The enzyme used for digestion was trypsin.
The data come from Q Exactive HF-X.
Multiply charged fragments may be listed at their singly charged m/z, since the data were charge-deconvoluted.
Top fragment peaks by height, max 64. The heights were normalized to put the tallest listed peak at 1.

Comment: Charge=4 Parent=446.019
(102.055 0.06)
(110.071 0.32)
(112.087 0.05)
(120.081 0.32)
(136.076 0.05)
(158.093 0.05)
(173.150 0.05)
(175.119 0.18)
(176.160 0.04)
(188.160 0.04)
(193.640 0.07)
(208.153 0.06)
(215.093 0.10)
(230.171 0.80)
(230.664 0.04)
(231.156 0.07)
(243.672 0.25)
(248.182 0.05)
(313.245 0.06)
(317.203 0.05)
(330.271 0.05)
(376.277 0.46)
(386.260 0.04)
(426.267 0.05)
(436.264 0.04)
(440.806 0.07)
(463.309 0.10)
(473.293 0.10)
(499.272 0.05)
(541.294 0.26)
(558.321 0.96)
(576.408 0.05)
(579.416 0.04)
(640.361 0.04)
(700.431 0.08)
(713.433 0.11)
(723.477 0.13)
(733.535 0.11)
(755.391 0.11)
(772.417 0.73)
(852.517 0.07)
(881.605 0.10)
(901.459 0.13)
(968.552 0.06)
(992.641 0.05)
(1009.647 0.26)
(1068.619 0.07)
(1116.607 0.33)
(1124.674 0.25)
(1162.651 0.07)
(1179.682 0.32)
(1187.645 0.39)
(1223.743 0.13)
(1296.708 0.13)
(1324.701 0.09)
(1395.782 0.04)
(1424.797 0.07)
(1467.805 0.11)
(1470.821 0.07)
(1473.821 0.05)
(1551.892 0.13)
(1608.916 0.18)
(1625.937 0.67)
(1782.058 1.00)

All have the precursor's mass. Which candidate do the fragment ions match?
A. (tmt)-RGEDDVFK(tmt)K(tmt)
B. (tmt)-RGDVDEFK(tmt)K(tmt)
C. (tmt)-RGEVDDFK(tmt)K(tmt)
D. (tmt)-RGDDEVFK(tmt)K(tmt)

(B)

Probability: 99%
Fragment assignments: E immonium 102.06, R-NH3 immonium 112.09, F immonium 120.08, b1++ 193.64, cleaved tag 230.17, y1 376.28, b2-NH3 426.27, y3++ 440.81, b3-NH3 541.29, b3 558.32, b4-NH3 640.36, y2 733.54, b5-NH3 755.39, b5 772.42, b6 901.46, y4 1009.65, y5 1124.67, y6 1223.74, y8 1395.78